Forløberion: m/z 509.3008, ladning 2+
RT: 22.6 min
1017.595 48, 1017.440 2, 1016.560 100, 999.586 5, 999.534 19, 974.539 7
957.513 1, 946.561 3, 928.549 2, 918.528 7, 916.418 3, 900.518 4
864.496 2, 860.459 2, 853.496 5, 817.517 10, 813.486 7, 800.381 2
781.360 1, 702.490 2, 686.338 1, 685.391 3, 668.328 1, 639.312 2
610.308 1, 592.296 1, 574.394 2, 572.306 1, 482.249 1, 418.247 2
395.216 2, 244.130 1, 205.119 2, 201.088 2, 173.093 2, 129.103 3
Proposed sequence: AEDKKLKSV (confidence 99%)
Mass error: +0.4 ppm | Explained intensity: 34% | Backbone bonds with an ion: 8 of 8 | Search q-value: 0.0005 | Source protein: Core histone macro-H2A.2 (MACROH2A2, Q9P0M6) | Location: 301-309 | Protein's organism: Homo sapiens | Order not fixed by the main ion series: none
Ion assignments:
1017.595 48 (p), 1017.440 2 (n/a), 1016.560 100 (n/a), 999.586 5 (n/a), 999.534 19 (n/a), 974.539 7 (n/a)
957.513 1 (n/a), 946.561 3 (y8), 928.549 2 (y8-H2O), 918.528 7 (n/a), 916.418 3 (n/a), 900.518 4 (b8)
864.496 2 (n/a), 860.459 2 (n/a), 853.496 5 (n/a), 817.517 10 (y7), 813.486 7 (b7), 800.381 2 (n/a)
781.360 1 (n/a), 702.490 2 (y6), 686.338 1 (n/a), 685.391 3 (b6), 668.328 1 (n/a), 639.312 2 (n/a)
610.308 1 (n/a), 592.296 1 (n/a), 574.394 2 (y5), 572.306 1 (b5), 482.249 1 (n/a), 418.247 2 (n/a)
395.216 2 (n/a), 244.130 1 (n/a), 205.119 2 (y2), 201.088 2 (b2), 173.093 2 (a2), 129.103 3 (n/a)

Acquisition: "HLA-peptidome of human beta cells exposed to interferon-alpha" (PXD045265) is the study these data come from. Organism(s): Homo sapiens. Sample conditions: strain: ECN90 beta-cell line; material: pancreatic beta cells; treatment: interferon-alpha; fraction: odd HPLC fractions pool. These peptides were analyzed without prior protease digestion. Instrument | Q Exactive HF.